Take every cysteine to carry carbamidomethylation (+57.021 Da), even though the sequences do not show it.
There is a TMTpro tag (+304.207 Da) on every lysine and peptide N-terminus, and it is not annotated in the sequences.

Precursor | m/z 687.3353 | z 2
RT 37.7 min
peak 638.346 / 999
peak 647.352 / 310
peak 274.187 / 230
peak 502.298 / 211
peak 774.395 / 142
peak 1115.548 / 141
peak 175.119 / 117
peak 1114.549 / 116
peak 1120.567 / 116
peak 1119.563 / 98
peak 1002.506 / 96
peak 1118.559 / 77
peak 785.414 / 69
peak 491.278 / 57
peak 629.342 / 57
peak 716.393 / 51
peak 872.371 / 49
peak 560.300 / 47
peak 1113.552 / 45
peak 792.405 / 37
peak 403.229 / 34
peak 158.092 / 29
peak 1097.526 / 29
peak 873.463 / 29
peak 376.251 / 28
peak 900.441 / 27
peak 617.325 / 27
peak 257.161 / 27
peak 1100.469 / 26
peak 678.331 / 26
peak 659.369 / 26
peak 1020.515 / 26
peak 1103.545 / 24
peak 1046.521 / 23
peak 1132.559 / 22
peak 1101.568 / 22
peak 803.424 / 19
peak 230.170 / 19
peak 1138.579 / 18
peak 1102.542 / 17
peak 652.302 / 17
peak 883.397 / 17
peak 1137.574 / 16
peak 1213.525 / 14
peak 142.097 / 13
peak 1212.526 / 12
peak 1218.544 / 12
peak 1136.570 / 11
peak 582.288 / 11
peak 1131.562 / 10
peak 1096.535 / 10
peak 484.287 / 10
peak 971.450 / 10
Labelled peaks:
y1 +R: 175.12
y2 +V: 274.19
y3 +E: 403.23
y4 +V: 502.30
y5 +D: 617.33
y6 +V: 716.39
y7 +S(+79.97): 883.40
b1 +A: 376.25
b2 +D: 491.28
b5 +S(+79.97)VD: 872.37
y1-NH3: 158.09
y2-NH3: 257.16
y4-H2O: 484.29
y7-H3PO4: 785.41
y8-H3PO4: 900.44
b3-H3PO4: 560.30
b4-H3PO4: 659.37
b5-H3PO4: 774.40
b6-H3PO4: 873.46
b7-H3PO4: 1002.51
b8-H3PO4: 1101.57
precursor-H3PO4++: 638.35
precursor-H2O++: 678.33
Top hit: ADS(+79.97)VDVEVR, probability 99%
Modifications: phosphorylation on S3; Mass error: +0.0 ppm; Backbone bonds with an ion: 8 of 8; Taxon: Homo sapiens; Measured neutral mass: 1372.656 Da; Residues the ladder does not order: none

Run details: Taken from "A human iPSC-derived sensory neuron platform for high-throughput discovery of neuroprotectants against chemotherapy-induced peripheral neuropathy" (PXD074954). The biological source of the sample is Homo sapiens. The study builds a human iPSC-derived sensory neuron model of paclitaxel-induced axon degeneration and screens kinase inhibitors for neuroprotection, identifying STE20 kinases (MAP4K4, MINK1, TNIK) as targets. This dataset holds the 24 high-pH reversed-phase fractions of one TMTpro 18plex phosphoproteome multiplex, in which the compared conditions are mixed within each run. Conditions of this sample: run type: fraction series; extract: Fe-NTA phosphopeptide enrichment; fraction: 17. Digestion enzyme: trypsin. Acquisition details: instrument Orbitrap Ascend, fragmentation HCD.